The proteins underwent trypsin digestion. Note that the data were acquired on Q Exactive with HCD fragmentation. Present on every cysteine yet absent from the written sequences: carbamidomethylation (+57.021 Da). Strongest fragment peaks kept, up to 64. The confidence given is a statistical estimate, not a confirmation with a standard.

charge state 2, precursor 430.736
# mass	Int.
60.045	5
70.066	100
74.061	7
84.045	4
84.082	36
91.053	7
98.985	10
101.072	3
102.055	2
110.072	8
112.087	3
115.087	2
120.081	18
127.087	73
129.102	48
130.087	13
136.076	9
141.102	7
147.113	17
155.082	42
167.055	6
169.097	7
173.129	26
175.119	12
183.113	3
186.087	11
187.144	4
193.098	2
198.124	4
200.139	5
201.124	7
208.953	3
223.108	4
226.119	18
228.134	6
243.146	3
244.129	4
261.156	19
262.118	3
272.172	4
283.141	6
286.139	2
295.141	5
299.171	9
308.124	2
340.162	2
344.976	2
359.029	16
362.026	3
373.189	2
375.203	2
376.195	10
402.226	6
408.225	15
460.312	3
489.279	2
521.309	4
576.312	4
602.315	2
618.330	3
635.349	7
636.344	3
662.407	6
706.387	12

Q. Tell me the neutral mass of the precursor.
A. Multiplying (m/z − 1.00728) by 2 gives a neutral mass of 859.457 Da.

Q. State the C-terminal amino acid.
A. K, that is, lysine.

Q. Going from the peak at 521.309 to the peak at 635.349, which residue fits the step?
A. The residue matching the gap of 114.040 is asparagine (N), residue mass 114.043.

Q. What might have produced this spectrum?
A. GPANIFNK
Posterior probability: 99%

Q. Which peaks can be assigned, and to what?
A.
mz,ion
70.066,Imm-P
84.082,Imm-K-NH3
120.081,Imm-F
127.087,a2
129.102,y1-H2O
130.087,y1-NH3
141.102,internal-PA-CO
147.113,y1
155.082,b2
169.097,internal-PA
186.087,internal-AN
198.124,a3
200.139,internal-NI-CO
226.119,b3
228.134,internal-NI
243.146,y2-H2O
244.129,y2-NH3
261.156,y2
262.118,internal-FN
283.141,internal-PAN
299.171,internal-ANI
340.162,b4
375.203,internal-NIF
402.226,y7 2+
408.225,y3
521.309,y4
618.330,y5-NH3
635.349,y5
706.387,y6

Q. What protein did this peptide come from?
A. LINE-1 retrotransposable element ORF1 protein (Lire1, P11260), residues 195 to 202 (shared; other genes: 11).

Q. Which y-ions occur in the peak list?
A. y1, y2, y3, y4, y5, y6 and y7.

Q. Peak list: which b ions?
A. b2, b3 and b4.

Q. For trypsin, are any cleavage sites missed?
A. It has none.